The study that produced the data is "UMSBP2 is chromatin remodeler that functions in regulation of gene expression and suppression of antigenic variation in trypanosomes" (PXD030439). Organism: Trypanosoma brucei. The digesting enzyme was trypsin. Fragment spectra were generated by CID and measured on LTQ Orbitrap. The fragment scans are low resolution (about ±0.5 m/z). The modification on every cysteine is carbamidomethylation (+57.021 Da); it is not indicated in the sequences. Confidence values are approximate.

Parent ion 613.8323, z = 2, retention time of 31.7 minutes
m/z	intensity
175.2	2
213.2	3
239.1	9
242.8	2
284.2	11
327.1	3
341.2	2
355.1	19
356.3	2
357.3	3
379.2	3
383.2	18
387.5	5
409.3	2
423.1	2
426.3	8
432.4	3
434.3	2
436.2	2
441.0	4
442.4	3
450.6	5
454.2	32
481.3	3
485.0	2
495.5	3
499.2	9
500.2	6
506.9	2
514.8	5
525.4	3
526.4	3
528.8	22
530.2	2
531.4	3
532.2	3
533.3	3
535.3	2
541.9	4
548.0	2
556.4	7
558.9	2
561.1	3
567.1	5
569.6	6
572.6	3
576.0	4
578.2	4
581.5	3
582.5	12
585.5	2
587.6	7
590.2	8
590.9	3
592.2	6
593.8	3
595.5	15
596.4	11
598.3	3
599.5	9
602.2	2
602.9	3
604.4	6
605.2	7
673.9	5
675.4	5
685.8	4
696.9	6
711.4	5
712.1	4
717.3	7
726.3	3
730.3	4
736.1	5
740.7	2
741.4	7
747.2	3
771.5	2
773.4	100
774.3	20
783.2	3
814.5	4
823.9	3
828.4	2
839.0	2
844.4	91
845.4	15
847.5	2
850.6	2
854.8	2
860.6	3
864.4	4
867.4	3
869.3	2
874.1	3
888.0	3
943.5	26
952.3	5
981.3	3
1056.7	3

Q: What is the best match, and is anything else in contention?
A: AVLVAPDEWAR
Confidence: 99%
Next best: nothing close

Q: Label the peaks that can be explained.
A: 175.2 is y1 | 284.2 is b3 | 355.1 is a4 | 383.2 is b4 | 426.3 is a5 | 454.2 is b5 | 528.8 is y9++ | 533.3 is b6-H2O | 773.4 is y6 | 774.3 is y6 13C | 844.4 is y7 | 845.4 is y7 13C | 943.5 is y8

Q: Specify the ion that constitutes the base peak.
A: mz=773.4; ion=y6; description=the last 6 residues (PDEWAR), charge 1+

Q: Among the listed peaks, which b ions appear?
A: b3, b4 and b5.